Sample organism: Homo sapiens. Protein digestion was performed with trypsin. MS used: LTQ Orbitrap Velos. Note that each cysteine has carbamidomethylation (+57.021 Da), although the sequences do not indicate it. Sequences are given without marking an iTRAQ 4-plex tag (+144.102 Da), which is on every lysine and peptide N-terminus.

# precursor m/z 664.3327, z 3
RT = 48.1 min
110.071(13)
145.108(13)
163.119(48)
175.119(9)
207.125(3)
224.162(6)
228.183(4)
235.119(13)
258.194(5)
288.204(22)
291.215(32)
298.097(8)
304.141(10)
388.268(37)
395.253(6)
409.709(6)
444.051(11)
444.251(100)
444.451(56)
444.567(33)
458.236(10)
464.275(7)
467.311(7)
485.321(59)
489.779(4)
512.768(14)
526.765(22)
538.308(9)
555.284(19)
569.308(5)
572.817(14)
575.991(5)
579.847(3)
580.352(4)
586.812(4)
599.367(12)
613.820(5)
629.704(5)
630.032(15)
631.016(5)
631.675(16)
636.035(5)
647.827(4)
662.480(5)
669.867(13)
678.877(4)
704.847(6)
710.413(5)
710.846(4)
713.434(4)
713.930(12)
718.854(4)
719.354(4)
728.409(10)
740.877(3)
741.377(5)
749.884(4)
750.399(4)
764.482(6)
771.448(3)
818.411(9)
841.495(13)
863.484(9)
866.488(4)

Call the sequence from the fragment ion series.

The precursor at m/z 664.3327, charge 3+, has a neutral mass of 1989.976 Da.

y series | from C-terminus | start H2O + H+ (19.018):
y1 291.215: +272.197 = K(+144.10)
y2 388.268: +97.053 = P
y3 485.321: +97.053 = P
y4 599.367: +114.046 = N
y5 728.409: +129.042 = E
y6 841.495: +113.086 = L/I
Gap from the last y ion to MH+: 1149.49 = a stretch that the mass alone does not identify

The b-ion series, read from the N-terminus, with a start of 1.007 (one proton):
b1 258.194: +257.187 = L/I with the terminal +144.10
b2 395.253: +137.059 = H
b3 555.284: +160.031 = C(+57.02)

Joining the ladders at b 555.284 and y 841.495: 595.21 = a stretch that the mass alone does not identify

What the steps support is LHC[gap 595.21]LENPPK; they leave the rest open. Mass does not tell L from I, so L stands for either.

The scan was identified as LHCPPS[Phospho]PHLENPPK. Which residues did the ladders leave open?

595.21: PPS[Phospho]PH, 595.216 by calculation
Calculated mass 1989.974 Da; observed 1989.976 Da.

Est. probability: 99%
Annotated peaks:
110.071 → H immonium
145.108 → cleaved tag
207.125 → int PH-CO
235.119 → int PH
258.194 → b1+
291.215 → y1+
298.097 → int HC
388.268 → y2+
395.253 → b2+
409.709 → b6-H3PO4++
458.236 → b7-H3PO4++
467.311 → y3-H2O+
485.321 → y3+
489.779 → y7++
526.765 → b8-H3PO4++
538.308 → y8++
555.284 → b3+
572.817 → y9-H3PO4++
599.367 → y4+
631.675 → prec-H3PO4+++
647.827 → b10-H3PO4++
669.867 → y11-H3PO4++
704.847 → b11-H3PO4++
718.854 → y11++
719.354 → y11++ iso1
728.409 → y5+
749.884 → y12-H3PO4++
818.411 → b6-H3PO4+
841.495 → y6+